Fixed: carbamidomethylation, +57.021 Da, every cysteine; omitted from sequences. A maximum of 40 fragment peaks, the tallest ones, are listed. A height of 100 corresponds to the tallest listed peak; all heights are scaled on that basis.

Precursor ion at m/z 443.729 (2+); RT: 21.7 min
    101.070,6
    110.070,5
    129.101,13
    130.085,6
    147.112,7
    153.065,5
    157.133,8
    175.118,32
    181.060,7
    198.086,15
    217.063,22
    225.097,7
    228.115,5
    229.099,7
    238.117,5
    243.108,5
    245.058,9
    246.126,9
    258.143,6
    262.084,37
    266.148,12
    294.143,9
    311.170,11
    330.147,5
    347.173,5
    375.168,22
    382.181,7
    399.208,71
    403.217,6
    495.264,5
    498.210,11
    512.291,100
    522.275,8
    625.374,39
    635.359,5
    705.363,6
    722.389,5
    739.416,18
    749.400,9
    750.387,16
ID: M(+15.99)NIISHR
ID confidence: very strong
Matched intensity: 66%; Order not fixed by the main ion series: S5-H6
Annotated peaks:
    101.070,6 = ?
    110.070,5 = imm H
    129.101,13 = ?
    130.085,6 = ?
    147.112,7 = ?
    153.065,5 = ?
    157.133,8 = ?
    175.118,32 = y1
    181.060,7 = ?
    198.086,15 = b2-CH4SO
    217.063,22 = ?
    225.097,7 = int SH
    228.115,5 = ?
    229.099,7 = ?
    238.117,5 = ?
    243.108,5 = ?
    245.058,9 = b2-NH3
    246.126,9 = ?
    258.143,6 = ?
    262.084,37 = b2
    266.148,12 = ?
    294.143,9 = ?
    311.170,11 = b3-CH4SO
    330.147,5 = ?
    347.173,5 = a3
    375.168,22 = b3
    382.181,7 = y3-NH3
    399.208,71 = y3
    403.217,6 = ?
    495.264,5 = y4-NH3
    498.210,11 = ?
    512.291,100 = y4
    522.275,8 = ?
    625.374,39 = y5
    635.359,5 = ?
    705.363,6 = ?
    722.389,5 = y6-NH3
    739.416,18 = y6
    749.400,9 = ?
    750.387,16 = ?

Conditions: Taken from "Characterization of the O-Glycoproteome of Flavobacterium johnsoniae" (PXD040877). Biological source: Flavobacterium johnsoniae UW101. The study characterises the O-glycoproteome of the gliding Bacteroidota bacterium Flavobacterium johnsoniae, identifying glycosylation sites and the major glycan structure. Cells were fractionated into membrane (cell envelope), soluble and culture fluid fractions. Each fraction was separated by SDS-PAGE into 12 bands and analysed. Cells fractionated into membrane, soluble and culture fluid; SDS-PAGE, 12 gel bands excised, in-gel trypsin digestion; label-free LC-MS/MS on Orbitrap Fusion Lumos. The sample: strain: UW101; material: soluble fraction; extract: SDS-PAGE gel bands, trypsin digest. Protease for the digest: trypsin. The peptides were measured on Orbitrap Fusion Lumos.